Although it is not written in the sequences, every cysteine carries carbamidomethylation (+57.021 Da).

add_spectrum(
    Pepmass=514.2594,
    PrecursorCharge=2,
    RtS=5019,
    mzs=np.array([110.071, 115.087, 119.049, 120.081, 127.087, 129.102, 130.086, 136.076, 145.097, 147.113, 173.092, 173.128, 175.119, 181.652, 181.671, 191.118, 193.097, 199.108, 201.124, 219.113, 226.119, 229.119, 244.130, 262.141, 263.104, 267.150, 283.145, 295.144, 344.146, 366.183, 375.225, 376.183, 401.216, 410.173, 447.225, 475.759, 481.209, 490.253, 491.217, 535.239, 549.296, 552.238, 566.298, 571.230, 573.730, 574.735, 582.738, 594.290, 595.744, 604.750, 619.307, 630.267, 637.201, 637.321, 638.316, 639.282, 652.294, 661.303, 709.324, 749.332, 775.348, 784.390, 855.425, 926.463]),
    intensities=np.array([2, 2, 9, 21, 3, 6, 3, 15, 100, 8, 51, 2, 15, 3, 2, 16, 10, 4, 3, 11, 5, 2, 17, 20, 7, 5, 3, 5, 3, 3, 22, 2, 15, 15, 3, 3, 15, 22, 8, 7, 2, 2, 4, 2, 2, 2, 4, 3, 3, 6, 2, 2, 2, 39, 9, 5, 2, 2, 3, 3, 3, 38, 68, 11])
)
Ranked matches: {"TAAFFDLDK": 0.99}
Modifications: none; Calculated monoisotopic mass: 1026.5022 Da; Mass error: +2.0 ppm; Intensity explained: 77%; Bonds covered: 8 of 8; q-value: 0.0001; From protein: Probable phosphatase Rv3661 (Rv3661, P9WGJ1); Protein positions: 26-34; Organism: Mycobacterium tuberculosis
Annotation:
m/z 147.113: y1
m/z 262.141: y2
m/z 375.225: y3
m/z 490.253: y4
m/z 637.321: y5
m/z 784.390: y6
m/z 855.425: y7
m/z 926.463: y8
m/z 173.092: b2
m/z 244.130: b3
m/z 129.102: y1-H2O
m/z 130.086: y1-NH3
m/z 619.307: y5-H2O
m/z 226.119: b3-H2O
m/z 145.097: a2
m/z 191.118: AF-CO internal
m/z 201.124: DL-CO internal
m/z 219.113: AF internal
m/z 229.119: DL internal
m/z 263.104: FD internal
m/z 267.150: FF-CO internal
m/z 295.144: FF internal
m/z 344.146: DLD internal
m/z 366.183: AFF internal
m/z 410.173: FFD internal
m/z 481.209: AFFD internal
m/z 491.217: FDLD internal
m/z 120.081: Imm-F

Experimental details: Organism(s): Mycobacterium tuberculosis H37Rv. Digestion of the proteins employed trypsin. For these measurements the instrument was Orbitrap Eclipse.